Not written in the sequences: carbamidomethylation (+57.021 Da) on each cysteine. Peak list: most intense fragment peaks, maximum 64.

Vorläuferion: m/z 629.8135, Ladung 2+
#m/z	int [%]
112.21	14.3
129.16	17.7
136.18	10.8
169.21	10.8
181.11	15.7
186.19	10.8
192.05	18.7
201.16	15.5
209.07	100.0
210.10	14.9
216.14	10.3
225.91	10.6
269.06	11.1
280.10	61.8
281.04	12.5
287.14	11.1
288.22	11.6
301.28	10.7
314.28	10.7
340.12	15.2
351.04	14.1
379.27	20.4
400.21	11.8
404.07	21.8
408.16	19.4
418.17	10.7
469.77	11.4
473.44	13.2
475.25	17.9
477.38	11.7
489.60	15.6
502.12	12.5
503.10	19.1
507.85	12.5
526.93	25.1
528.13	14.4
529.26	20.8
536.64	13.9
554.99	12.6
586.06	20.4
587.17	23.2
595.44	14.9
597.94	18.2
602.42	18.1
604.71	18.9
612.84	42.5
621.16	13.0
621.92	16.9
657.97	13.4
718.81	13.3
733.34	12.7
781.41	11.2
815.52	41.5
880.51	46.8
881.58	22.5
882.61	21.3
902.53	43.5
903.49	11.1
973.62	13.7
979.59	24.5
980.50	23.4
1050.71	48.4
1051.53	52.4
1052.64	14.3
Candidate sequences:
#1 AHAVFEEAAGTR: very strong
PTMs: none
Theoretical neutral mass: 1257.6102 Da
Error: +1.8 ppm
Intensity explained: 30%
Taxon: Methylorubrum extorquens
Stretches of unproven order: A1-H2, A8-R12
Labelled peaks:
| m/z | ion |
|---|---|
| 181.11 | a2 |
| 209.07 | b2 |
| 280.10 | b3 |
| 379.27 | b4 |
| 475.25 | y5 |
| 621.16 | parent-18^2 |
| 733.34 | y7 |
| 880.51 | y8 |
| 881.58 | y8 iso1 |
| 979.59 | y9 |
| 1050.71 | y10 |

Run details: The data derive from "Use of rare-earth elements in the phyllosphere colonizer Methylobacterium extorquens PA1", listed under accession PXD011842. Source organism: Methylorubrum extorquens PA1. Protein cleavage by trypsin. MS instrument: Orbitrap Fusion | fragmentation: HCD. The fragment scans are low resolution (about ±0.5 m/z).